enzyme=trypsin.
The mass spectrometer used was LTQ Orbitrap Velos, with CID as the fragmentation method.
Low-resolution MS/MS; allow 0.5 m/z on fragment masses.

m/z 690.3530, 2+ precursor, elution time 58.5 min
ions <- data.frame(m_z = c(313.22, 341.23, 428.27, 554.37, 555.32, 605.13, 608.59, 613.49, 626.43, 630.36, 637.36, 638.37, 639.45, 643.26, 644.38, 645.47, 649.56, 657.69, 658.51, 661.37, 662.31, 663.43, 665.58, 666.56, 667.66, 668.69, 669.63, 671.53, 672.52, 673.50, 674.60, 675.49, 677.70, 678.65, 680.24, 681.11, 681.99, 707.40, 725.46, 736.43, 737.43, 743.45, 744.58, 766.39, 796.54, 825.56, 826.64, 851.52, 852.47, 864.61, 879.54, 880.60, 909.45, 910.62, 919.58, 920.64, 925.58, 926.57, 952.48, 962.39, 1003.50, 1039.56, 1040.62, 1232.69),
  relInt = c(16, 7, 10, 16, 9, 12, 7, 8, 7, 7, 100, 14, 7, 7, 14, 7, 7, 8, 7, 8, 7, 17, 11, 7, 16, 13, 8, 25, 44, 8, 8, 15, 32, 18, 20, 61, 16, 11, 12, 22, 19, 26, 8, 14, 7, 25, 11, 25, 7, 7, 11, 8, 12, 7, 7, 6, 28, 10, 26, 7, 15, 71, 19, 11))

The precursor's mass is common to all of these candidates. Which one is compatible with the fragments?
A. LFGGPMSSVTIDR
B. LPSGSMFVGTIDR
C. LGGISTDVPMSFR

C

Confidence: 0.99
Peak identities:
* 637.36 = y5
* 1039.56 = y9
* 681.11 = p-H2O++
* 743.45 = b8
* 952.48 = y8
* 851.52 = y7
* 736.43 = y6
* 1040.62 = y9 iso1
* 313.22 = a4
* 638.37 = y5 iso1
* 644.38 = b7
* 725.46 = b8-H2O
* 428.27 = b5
* 744.58 = b8 iso1
* 341.23 = b4
* 852.47 = y7 iso1
* 626.43 = b7-H2O
* 645.47 = b7 iso1